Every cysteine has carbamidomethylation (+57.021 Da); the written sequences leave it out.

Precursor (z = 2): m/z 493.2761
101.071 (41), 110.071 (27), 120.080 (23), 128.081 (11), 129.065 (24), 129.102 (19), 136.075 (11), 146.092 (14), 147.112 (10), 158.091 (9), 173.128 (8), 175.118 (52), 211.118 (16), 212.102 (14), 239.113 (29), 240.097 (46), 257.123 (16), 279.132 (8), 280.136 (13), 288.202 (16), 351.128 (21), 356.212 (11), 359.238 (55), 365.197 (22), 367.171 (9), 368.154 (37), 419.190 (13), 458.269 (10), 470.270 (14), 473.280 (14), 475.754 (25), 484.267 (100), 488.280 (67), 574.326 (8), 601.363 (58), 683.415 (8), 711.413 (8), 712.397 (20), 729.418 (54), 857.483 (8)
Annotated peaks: 484.267 precursor-18^2; 488.280 y4; 601.363 y5; 359.238 y3; 729.418 y6; 175.118 y1; 240.097 b2-17; 101.071 a1; 368.154 b3-17; 239.113 b2-18; 712.397 y6-17; 257.123 b2; 288.202 y2; 470.270 y4-18; 356.212 y6-18^2; 158.091 y1-17; 367.171 b3-18; 711.413 y6-18; 857.483 y7
Hits:
1. QQQLEALR - confident, 99%
PTMs: none
Formula: C41H72N14O14
Theoretical neutral mass: 984.5352 Da
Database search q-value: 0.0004
Protein: ATP synthase F1 subunit epsilon (LOC116298165, A0A6P8I3I4)
Location: 74-81

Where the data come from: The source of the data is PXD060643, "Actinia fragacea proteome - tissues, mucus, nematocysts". In terms of species, the sample is from Actinia fragacea. Recorded for this sample: extract: SDT buffer protein extract, trypsin digest. The enzyme used for digestion was trypsin. The instrument used was Q Exactive HF.